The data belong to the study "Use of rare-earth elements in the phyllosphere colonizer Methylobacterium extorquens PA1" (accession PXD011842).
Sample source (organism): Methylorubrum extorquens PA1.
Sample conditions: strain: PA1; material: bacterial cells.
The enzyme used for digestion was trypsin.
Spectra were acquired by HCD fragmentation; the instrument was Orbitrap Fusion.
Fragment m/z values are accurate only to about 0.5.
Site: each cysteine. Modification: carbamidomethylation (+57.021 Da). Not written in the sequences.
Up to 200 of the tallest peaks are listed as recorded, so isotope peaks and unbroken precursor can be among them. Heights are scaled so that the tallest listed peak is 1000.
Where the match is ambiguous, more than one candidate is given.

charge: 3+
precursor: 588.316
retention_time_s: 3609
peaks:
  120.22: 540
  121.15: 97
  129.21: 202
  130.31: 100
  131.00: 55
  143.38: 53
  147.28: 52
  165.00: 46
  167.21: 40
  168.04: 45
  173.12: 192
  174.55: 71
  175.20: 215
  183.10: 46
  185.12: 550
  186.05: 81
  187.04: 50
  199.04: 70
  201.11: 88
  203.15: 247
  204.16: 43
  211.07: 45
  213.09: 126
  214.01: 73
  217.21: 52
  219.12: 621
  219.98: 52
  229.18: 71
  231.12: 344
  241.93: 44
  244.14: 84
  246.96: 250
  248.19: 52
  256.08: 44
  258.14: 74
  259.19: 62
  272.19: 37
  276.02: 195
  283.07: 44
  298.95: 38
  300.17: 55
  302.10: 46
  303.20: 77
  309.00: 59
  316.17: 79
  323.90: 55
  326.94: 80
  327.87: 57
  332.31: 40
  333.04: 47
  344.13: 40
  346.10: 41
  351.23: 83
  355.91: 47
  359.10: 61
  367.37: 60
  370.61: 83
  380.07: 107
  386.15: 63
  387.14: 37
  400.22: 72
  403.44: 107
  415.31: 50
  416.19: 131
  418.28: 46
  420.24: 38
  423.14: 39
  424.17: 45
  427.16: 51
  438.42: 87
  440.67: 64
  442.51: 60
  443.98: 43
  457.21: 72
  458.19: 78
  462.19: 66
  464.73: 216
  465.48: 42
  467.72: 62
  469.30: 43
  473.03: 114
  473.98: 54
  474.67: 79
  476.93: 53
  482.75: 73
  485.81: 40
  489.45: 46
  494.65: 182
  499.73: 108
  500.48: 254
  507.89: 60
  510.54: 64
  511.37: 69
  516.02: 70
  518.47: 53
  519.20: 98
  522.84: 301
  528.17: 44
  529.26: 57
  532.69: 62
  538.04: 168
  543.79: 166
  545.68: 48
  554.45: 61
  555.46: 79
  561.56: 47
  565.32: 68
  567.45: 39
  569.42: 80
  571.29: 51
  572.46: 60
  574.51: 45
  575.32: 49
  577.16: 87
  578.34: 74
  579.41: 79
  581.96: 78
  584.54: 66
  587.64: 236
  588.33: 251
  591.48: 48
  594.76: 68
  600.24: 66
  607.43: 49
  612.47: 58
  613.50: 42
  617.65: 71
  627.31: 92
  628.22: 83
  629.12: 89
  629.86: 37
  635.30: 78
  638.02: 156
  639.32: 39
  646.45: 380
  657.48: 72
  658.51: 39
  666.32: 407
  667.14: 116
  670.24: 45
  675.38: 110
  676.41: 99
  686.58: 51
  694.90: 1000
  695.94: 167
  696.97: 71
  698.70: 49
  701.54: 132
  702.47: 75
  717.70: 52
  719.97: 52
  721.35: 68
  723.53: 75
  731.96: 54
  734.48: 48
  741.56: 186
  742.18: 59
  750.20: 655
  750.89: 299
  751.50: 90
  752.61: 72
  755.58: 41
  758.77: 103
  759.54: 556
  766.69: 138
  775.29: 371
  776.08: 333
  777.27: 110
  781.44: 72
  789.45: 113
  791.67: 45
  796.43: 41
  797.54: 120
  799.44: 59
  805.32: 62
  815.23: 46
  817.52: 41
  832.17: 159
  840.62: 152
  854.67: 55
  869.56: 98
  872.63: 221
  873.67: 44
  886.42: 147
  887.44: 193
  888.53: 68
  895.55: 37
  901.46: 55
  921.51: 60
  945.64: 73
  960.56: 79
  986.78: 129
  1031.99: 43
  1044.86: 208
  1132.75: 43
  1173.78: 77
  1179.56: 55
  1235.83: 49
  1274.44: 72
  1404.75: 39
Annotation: 120.22: immonium F, 175.20: y1, 219.12: a2, 303.20: y2, 494.65: y8++, 522.84: y9++, 638.02: y11++, 646.45: y5, 666.32: y12++, 694.90: y13++, 741.56: y6-H2O, 750.20: y14-H2O++, 759.54: y6, 872.63: y7, 873.67: y7 iso1, 1173.78: y10
Candidate sequences: {"VFQGGTEGDLLTELKR": "99%"}
Theoretical neutral mass: 1761.9261 Da
Observed mass: 1761.926 Da
Residues the ladder does not order: V1-Q3, T12-L14